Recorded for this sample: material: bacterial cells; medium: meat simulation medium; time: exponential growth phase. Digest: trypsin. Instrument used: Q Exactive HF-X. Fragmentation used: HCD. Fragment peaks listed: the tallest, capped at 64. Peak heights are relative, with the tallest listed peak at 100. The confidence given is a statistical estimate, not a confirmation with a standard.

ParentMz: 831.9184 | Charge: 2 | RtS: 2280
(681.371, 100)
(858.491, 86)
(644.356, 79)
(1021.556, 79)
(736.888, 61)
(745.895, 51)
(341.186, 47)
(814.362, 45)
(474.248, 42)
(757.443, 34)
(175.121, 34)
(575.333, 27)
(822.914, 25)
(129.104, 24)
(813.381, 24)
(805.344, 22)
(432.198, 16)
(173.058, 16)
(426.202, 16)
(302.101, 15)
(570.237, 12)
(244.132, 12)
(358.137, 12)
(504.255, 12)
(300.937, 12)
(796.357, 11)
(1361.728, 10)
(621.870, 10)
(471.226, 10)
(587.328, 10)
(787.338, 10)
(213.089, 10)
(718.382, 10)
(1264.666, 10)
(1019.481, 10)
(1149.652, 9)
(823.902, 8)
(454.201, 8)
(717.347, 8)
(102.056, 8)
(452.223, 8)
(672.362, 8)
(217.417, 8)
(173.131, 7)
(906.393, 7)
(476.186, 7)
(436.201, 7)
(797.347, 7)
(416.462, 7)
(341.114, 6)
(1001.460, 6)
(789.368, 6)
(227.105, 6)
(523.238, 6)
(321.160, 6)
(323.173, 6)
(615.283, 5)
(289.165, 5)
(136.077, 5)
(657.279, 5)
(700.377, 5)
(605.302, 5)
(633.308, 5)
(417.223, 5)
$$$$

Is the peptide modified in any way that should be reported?
None.

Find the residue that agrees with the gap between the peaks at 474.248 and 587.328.
With a residue mass of 113.084, leucine or isoleucine (L/I) matches the gap of 113.080.

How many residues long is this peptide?
The peptide has 15 residues.

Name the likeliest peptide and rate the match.
GDEPDKYTIGIGQNR (near certain)

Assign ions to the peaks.
681.371 y12^2+, 858.491 y8, 644.356 y6, 1021.556 y9, 736.888 y13-H2O^2+, 745.895 y13^2+, 341.186 int PDK, 474.248 y4, 757.443 y7, 175.121 y1, 575.333 y10^2+, 822.914 p-H2O^2+, 805.344 b7, 173.058 b2, 302.101 b3, 244.132 int DK, 504.255 int PDKY, 1361.728 y12, 587.328 y5, 787.338 b7-H2O, 213.089 int PD, 718.382 int PDKYTI, 1264.666 y11, 1019.481 b9, 1149.652 y10, 102.056 Imm-E, 672.362 y12-H2O^2+, 906.393 b8, 1001.460 b9-H2O, 227.105 int EP, 289.165 y2, 136.077 Imm-Y, 605.302 int PDKYT, 417.223 y3

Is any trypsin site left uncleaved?
No cut occurred after K6, so the count is 1.

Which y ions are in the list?
y1, y2, y3, y4, y5, y6, y7, y8, y9, y10, y11, y12 and y13.

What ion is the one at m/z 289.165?
m/z 289.165: y2, the last 2 residues (NR), charge 1+.